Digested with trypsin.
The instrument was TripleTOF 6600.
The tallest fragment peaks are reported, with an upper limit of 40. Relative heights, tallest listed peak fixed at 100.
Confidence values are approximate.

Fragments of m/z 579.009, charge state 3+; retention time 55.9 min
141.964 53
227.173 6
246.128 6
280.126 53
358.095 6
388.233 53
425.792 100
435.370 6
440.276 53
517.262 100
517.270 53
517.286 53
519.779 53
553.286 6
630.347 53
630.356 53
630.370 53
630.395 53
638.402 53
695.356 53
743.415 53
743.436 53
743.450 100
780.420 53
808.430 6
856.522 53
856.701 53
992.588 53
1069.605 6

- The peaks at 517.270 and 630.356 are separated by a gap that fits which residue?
  The distance between the peaks is 113.086, which fits the residue mass of leucine or isoleucine (L/I), 113.084.

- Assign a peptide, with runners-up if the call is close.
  {"LAAALPEGGVLLLENVR": "99%"}

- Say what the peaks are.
  m/z 388.23: y3
m/z 440.28: b5
m/z 517.27: y4
m/z 630.36: y5
m/z 743.44: y6
m/z 780.42: b9
m/z 856.52: y7
m/z 992.59: b11